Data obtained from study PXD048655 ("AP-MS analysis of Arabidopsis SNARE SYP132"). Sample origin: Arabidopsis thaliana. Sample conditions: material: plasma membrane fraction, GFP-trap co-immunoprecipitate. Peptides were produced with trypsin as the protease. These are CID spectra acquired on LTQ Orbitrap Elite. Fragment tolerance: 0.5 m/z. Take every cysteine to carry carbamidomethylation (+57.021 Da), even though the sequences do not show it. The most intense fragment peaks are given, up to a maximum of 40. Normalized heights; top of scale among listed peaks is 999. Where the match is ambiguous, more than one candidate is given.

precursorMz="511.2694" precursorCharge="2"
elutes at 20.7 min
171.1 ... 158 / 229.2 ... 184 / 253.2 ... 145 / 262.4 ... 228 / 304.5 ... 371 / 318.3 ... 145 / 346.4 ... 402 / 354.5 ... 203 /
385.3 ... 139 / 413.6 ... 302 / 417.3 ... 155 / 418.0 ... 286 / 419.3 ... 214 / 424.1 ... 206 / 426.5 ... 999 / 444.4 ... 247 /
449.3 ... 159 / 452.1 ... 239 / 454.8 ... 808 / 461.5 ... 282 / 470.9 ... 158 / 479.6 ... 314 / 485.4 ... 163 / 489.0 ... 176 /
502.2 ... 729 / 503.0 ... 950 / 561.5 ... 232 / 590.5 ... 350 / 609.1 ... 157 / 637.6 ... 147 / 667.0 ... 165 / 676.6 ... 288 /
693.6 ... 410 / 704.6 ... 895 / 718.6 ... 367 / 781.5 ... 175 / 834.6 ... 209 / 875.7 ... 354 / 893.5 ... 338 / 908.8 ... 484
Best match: LGFNEDKAK (0.99)
Modifications: none
Theoretical neutral mass: 1020.5240 Da
Intensity explained: 51%
Bond coverage: 7 of 8
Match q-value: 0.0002
Measured neutral mass: 1020.524 Da
Residues whose order the peaks leave open: K7-A8
Matched peaks:
y7²⁺: 426.5
y6: 704.6
y8²⁺: 454.8
parent-H2O²⁺: 502.2
y8: 908.8
y3: 346.4
b8: 875.7
y5: 590.5
b6: 676.6
y4: 461.5
y4-NH3: 444.4
b5: 561.5
y7-NH3: 834.6
b2: 171.1
b3: 318.3